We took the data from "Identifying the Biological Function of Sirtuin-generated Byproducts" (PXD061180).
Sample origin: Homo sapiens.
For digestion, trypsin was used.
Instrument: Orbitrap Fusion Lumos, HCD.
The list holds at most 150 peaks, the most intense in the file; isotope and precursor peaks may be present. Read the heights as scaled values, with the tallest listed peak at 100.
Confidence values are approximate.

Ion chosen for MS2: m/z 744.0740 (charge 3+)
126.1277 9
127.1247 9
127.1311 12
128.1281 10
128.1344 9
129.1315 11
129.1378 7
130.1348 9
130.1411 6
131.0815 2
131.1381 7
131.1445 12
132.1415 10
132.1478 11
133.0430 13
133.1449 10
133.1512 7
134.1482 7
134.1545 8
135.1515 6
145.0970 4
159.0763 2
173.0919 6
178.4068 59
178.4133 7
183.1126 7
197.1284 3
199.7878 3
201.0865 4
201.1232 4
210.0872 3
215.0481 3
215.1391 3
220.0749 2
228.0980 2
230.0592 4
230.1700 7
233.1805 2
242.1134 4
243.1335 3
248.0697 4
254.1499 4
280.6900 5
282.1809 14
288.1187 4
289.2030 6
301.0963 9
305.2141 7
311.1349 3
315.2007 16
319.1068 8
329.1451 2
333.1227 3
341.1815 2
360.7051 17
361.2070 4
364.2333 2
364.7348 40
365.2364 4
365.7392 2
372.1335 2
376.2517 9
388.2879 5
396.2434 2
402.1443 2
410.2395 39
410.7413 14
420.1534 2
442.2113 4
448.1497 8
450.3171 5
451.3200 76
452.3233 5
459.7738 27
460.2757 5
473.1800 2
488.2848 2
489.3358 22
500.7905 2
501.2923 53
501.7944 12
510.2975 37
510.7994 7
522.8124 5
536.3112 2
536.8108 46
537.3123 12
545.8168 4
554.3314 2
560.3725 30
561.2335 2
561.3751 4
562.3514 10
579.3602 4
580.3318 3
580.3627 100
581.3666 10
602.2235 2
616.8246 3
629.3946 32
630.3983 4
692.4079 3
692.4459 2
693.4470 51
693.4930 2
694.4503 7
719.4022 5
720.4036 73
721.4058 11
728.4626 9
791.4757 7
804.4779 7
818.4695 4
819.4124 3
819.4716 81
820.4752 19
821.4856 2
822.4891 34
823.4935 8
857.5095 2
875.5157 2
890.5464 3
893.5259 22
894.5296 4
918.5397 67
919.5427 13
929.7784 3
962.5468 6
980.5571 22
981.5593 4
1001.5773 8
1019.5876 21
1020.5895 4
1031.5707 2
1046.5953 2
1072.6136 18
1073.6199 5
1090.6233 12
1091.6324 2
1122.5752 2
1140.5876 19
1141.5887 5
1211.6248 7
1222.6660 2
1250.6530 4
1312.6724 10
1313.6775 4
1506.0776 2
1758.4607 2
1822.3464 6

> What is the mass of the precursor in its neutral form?
In daltons, 2229.200, from (m/z − 1.00728) × 3.

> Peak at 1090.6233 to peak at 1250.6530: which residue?
Delta = 160.0297; match: cysteine (C) with carbamidomethylation (residue mass 160.0306).

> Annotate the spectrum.
- 126.1277: reporter
- 127.1247: reporter
- 127.1311: reporter
- 128.1281: reporter
- 128.1344: reporter
- 129.1315: reporter
- 129.1378: reporter
- 130.1348: reporter
- 130.1411: reporter
- 131.0815: internal-SA-CO
- 131.1381: reporter
- 131.1445: reporter
- 132.1415: reporter
- 132.1478: reporter
- 133.0430: immonium C(cam)
- 133.1449: reporter
- 133.1512: reporter
- 134.1482: reporter
- 134.1545: reporter
- 135.1515: reporter
- 145.0970: internal-TA-CO
- 159.0763: internal-SA
- 173.0919: internal-TA
- 183.1126: internal-VT-H2O
- 201.0865: internal-AE
- 201.1232: internal-VT
- 215.1391: internal-EL-CO
- 220.0749: internal-C(+57.02)S-CO
- 230.0592: internal-C(+57.02)S-H2O
- 243.1335: internal-EL
- 248.0697: internal-C(+57.02)S
- 288.1187: internal-SAE
- 301.0963: internal-AC(+57.02)S-H2O
- 305.2141: whole tag
- 319.1068: internal-AC(+57.02)S
- 333.1227: internal-TAC(+57.02)
- 376.2517: b1
- 420.1534: internal-TAC(+57.02)S
- 448.1497: internal-C(+57.02)SAE
- 451.3200: y1
- 452.3233: y1 iso1
- 489.3358: b2
- 560.3725: b3
- 561.3751: b3 iso1
- 562.3514: y2-H2O
- 580.3627: y2
- 581.3666: y2 iso1
- 692.4079: a4
- 693.4470: y3
- 694.4503: y3 iso1
- 720.4036: b4
- 721.4058: b4 iso1
- 791.4757: a5
- 804.4779: y4-H2O
- 819.4716: b5
- 820.4752: b5 iso1
- 821.4856: b5 iso2
- 822.4891: y4
- 823.4935: y4 iso1
- 875.5157: y5-H2O
- 890.5464: a6
- 893.5259: y5
- 894.5296: y5 iso1
- 918.5397: b6
- 919.5427: b6 iso1
- 962.5468: y6-H2O
- 980.5571: y6
- 981.5593: y6 iso1
- 1001.5773: b7-H2O
- 1019.5876: b7
- 1020.5895: b7 iso1
- 1072.6136: b8-H2O
- 1073.6199: b8-H2O iso1
- 1090.6233: b8
- 1091.6324: b8 iso1
- 1122.5752: y7-H2O
- 1140.5876: y7
- 1141.5887: y7 iso1
- 1211.6248: y8
- 1222.6660: a9
- 1250.6530: b9
- 1312.6724: y9
- 1313.6775: y9 iso1

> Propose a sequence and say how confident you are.
(+304.21)-AIAC(+57.02)VVTAC(+57.02)SAELEK(+304.21) (very strong)

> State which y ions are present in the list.
y1, y2, y3, y4, y5, y6, y7, y8 and y9.

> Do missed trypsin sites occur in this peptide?
None.